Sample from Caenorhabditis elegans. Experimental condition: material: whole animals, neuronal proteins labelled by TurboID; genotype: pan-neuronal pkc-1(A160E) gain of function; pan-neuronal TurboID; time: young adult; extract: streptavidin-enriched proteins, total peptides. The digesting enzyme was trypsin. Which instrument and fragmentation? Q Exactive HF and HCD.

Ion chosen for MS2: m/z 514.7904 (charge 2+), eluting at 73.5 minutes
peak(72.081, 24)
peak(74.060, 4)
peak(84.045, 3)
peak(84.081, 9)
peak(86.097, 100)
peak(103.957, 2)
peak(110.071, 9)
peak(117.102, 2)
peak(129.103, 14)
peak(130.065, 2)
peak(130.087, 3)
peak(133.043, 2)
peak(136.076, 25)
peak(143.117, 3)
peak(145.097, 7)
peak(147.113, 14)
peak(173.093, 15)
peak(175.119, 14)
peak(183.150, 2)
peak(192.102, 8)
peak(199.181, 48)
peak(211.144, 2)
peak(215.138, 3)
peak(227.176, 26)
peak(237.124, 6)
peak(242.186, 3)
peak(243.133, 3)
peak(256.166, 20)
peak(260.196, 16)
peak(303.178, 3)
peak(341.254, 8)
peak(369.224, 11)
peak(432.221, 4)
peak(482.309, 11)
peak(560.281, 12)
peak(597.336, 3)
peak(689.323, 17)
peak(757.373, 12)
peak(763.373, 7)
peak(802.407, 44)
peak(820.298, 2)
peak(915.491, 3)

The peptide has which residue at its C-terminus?
Arginine, R.

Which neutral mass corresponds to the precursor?
The neutral mass is 1027.566 Da, from (m/z − 1.00728) × 2.

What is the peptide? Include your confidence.
LLLEQEQR
Confidence in the match: 99%
Runners-up: none found

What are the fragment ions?
- 84.045: imm. E-H2O
- 86.097: imm. L/I
- 175.119: y1
- 199.181: a2
- 215.138: internal LE-CO
- 227.176: b2
- 243.133: internal LE
- 303.178: y2
- 432.221: y3
- 560.281: y4
- 689.323: y5
- 802.407: y6
- 915.491: y7
Probable second peptide in the scan: TAVC(cam)DIPPR [z=2] - b2 173.093, y3 369.224, y4 482.309, y5 597.336, y6 757.373